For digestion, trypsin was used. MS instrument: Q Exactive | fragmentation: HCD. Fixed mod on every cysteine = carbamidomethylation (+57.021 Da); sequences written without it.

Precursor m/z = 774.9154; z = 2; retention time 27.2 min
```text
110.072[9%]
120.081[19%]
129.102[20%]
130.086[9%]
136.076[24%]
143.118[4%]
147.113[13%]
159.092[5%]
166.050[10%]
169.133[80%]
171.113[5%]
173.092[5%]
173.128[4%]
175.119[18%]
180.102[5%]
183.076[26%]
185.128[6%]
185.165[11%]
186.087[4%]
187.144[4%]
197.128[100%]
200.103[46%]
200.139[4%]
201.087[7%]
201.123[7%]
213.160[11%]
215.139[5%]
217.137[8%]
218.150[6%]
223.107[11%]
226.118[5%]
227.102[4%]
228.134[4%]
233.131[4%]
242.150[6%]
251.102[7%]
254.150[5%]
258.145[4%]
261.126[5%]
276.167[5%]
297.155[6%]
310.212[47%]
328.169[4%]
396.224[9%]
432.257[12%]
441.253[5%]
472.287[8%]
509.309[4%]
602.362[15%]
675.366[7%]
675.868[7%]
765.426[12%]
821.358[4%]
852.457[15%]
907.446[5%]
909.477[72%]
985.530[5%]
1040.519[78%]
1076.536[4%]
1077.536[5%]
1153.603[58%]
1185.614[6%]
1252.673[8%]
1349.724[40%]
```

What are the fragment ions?
136.076 [imm(Y)]; 143.118 [GI-CO internal]; 169.133 [PV-CO internal]; 171.113 [GI internal]; 173.128 [VT-CO internal]; 175.119 [y1]; 183.076 [b2-NH3]; 185.165 [VI-CO internal]; 197.128 [PV internal]; 200.103 [b2]; 201.123 [VT internal]; 213.160 [VI internal]; 223.107 [SY-CO internal]; 226.118 [QP internal]; 228.134 [GIG internal]; 251.102 [SY internal]; 258.145 [GVT internal]; 276.167 [y2]; 297.155 [b3]; 310.212 [PVI internal]; 396.224 [b4]; 432.257 [y4]; 441.253 [PVIM internal]; 509.309 [b5]; 602.362 [y6]; 675.366 [y13(2+)]; 675.868 [y13(2+) 13C]; 765.426 [y7]; 852.457 [y8]; 909.477 [y9]; 1040.519 [y10]; 1153.603 [y11]; 1252.673 [y12]; 1349.724 [y13]

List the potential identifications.
AQPVIMGSYGIGVTR, secure

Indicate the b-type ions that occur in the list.
b2, b3, b4 and b5.